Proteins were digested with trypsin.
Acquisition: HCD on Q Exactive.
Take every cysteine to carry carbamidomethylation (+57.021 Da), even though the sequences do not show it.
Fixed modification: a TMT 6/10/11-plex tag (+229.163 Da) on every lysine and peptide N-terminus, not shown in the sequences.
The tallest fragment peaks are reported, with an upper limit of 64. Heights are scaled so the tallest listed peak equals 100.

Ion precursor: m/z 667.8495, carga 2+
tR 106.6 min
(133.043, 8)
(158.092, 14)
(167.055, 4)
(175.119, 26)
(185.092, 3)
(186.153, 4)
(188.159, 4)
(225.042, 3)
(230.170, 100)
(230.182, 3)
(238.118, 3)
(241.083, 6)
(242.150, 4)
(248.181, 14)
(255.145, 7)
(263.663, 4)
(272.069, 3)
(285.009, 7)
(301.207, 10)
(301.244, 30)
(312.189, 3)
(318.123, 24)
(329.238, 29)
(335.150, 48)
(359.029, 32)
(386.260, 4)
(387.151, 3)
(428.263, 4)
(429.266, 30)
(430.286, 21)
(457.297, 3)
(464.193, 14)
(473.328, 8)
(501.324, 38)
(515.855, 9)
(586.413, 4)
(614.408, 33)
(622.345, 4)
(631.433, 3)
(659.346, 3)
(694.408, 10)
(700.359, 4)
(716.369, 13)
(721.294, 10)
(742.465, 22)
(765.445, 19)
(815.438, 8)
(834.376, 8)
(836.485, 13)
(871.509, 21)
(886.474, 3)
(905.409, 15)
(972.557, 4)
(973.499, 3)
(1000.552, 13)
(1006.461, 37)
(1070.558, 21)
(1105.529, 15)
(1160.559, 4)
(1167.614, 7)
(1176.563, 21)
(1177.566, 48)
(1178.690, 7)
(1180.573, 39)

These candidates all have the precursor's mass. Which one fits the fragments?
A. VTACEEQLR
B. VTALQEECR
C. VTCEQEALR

B, namely VTALQEECR.

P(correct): 0.99
Peak identities:
- 175.119: y1
- 335.150: y2
- 464.193: y3
- 721.294: y5
- 834.376: y6
- 905.409: y7
- 1006.461: y8
- 329.238: b1
- 430.286: b2
- 501.324: b3
- 614.408: b4
- 742.465: b5
- 871.509: b6
- 1000.552: b7
- 158.092: y1-NH3
- 318.123: y2-NH3
- 301.244: a1
- 473.328: a3
- 586.413: a4
- 972.557: a7
- 242.150: internal LQ
- 387.151: internal QEE
- 133.043: immonium C(cam)
- 230.170: intact tag